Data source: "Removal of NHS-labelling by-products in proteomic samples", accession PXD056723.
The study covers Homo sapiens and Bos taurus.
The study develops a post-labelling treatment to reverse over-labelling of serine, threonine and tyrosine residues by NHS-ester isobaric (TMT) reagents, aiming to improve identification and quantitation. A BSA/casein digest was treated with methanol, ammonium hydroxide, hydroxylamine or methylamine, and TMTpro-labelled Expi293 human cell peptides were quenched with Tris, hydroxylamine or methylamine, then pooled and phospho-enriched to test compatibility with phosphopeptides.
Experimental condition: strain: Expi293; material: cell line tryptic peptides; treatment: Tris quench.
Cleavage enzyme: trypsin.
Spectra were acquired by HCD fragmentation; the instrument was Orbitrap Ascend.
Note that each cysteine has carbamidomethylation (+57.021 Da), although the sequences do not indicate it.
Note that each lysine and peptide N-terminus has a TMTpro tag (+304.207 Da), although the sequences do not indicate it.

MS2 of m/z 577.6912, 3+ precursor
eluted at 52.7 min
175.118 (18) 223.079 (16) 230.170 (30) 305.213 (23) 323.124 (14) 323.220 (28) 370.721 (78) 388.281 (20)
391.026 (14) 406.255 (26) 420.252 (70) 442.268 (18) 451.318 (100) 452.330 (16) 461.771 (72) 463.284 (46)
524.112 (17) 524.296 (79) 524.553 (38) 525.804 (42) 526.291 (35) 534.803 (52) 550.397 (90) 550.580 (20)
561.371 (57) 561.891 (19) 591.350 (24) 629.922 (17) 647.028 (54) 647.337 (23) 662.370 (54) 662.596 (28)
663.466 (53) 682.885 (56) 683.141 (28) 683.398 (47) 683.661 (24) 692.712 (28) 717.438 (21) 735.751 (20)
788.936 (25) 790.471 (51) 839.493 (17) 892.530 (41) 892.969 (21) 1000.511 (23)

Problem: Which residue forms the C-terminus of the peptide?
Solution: K = lysine.

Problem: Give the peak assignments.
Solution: y1+ 451.32, y2+ 550.40, y3+ 663.47, b1+ 442.27, b4++ 370.72, b5+ 839.49, b5++ 420.25, b7++ 534.80, b8++ 591.35, b6-H2O++ 461.77, b7-H2O++ 525.80, b7-NH3++ 526.29, whole tag 305.21

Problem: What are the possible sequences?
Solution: {"HLANVTQLVK": 0.98}

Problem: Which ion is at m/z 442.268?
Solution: The peak at m/z 442.268 is b1+: the first residue (H), charge 1+.